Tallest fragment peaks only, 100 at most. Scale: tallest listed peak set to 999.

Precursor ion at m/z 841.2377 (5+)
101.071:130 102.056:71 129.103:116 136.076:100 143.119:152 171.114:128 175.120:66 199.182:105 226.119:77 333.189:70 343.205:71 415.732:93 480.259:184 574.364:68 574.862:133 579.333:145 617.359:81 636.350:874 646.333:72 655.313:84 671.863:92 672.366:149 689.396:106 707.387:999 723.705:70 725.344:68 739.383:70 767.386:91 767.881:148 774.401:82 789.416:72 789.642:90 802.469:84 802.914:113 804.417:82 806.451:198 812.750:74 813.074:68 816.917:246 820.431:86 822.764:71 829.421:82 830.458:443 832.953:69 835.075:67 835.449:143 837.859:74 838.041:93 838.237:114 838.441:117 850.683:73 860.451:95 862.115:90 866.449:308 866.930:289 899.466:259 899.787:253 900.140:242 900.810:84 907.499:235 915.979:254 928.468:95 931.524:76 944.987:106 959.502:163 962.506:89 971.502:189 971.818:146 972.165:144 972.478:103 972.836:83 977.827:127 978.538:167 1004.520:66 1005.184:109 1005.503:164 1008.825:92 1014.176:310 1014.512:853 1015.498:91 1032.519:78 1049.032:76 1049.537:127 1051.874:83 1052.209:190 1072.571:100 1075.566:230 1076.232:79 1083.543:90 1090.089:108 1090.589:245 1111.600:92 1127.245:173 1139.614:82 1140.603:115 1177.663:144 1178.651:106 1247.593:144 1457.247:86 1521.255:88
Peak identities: 175.120 [y_1]; 333.189 [y_3]; 480.259 [y_4]; 579.333 [y_5]; 636.350 [y_6]; 707.387 [y_7]; 806.451 [y_8]; 907.499 [y_9]; 978.538 [y_10]; 171.114 [b_2]; 646.333 [b_12(2+)]; 767.386 [b_15(2+)]; 816.917 [b_16(2+)]; 866.449 [b_17(2+)]; 915.979 [b_18(2+)]; 1083.543 [b_21(2+)]; 812.750 [b_23(3+)]; 899.466 [b_25(3+)]; 928.468 [b_26(3+)]; 971.502 [b_27(3+)]; 1014.176 [b_28(3+)]; 1051.874 [b_29(3+)]; 1075.566 [b_30(3+)]; 789.416 [y_8-NH3]; 143.119 [a_2]; 101.071 [imm. Q]; 102.056 [imm. E]; 136.076 [imm. Y]; 767.881 [b_15(2+)+i]; 1014.512 [b_28(3+)+i]; 1052.209 [b_29(3+)+i]
Matches: {"AVADYLEAHHLAGQGVVVGYDNRFLSEQLAATVAGVFTGR": "99%"}
Molecular formula: C188H289N53O57
Calculated mass: 4201.1345 Da
Precursor error: +4.2 ppm
Share of listed intensity explained: 48%
Source protein: Phosphoglucomutase (SAMN02745219_02185, A0A1M6I1P1)
Location: 31-70
Order not shown by the fragments: A1-V2, A3-A12, G13-G15, G19-D21, N22-R23, F24-L25, T38-G39

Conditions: Source species: Desulfofundulus sp. TPOSR. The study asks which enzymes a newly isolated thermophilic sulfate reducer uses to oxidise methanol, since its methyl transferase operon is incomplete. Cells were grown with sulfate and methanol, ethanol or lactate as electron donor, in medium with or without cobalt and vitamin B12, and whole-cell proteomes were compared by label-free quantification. The peptides come from proteins digested with trypsin. Setup: Orbitrap Exploris 480, HCD.